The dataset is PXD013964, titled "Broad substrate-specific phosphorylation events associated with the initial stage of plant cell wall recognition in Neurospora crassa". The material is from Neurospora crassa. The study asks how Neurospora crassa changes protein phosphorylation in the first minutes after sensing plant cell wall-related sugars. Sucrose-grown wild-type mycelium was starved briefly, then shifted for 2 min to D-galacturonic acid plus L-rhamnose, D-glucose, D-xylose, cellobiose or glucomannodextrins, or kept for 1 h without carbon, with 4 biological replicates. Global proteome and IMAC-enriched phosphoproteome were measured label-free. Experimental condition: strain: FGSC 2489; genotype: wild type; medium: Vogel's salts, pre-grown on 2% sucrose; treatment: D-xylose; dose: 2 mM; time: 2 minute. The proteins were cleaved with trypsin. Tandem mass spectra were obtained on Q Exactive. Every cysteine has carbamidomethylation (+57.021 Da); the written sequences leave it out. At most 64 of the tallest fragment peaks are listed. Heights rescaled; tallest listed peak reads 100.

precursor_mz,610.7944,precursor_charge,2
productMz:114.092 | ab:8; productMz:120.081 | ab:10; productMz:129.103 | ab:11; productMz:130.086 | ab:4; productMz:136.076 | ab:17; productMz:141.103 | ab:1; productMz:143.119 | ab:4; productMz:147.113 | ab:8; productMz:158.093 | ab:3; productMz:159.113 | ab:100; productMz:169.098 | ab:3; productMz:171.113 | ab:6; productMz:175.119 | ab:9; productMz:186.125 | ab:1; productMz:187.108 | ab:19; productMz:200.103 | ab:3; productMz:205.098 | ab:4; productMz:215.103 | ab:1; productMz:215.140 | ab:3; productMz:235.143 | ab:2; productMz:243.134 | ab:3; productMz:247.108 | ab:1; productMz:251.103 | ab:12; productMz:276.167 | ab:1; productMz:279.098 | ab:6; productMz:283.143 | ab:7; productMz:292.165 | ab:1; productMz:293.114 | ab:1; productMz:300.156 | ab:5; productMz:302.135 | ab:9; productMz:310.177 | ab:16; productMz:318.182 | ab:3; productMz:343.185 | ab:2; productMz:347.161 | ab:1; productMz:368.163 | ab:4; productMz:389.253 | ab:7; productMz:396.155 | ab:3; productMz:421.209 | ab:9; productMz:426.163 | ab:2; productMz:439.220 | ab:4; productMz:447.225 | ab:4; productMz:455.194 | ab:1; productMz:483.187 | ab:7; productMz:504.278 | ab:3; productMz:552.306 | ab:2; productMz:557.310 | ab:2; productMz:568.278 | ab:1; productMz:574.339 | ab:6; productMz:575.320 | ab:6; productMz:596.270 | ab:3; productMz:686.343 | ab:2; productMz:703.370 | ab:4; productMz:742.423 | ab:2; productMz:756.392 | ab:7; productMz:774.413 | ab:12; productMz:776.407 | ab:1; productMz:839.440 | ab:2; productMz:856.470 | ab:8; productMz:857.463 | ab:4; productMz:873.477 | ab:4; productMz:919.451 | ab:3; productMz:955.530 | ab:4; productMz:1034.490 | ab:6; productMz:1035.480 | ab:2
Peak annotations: 159.113 (a2), 187.108 (b2), 136.076 (Y immonium), 310.177 (y2), 251.103 (int DY-CO), 129.103 (y1-H2O), 120.081 (F immonium), 302.135 (b3), 421.209 (y3-H2O), 147.113 (y1), 756.392 (y6), 483.187 (int DYFG), 279.098 (int DY), 1034.490 (y8), 171.113 (int GL), 300.156 (int GLE), 143.119 (int GL-CO), 439.220 (y3), 368.163 (int YFG), 130.086 (y1-NH3), 205.098 (int FG), 447.225 (int FGLE), 215.140 (int LE-CO), 919.451 (y7), 243.134 (int LE), 318.182 (int FGL), 169.098 (b2-H2O), 552.306 (y4), 292.165 (y2-H2O), 293.114 (int EY), 215.103 (int VD)
Match: SVDYFGLEYK (confidence 0.99)
Calculated monoisotopic mass: 1219.5761 Da; Bonds covered: 7 of 9; Species: Neurospora crassa; Observed mass: 1219.574 Da; Order taken from the database: S1-V2, F5-G6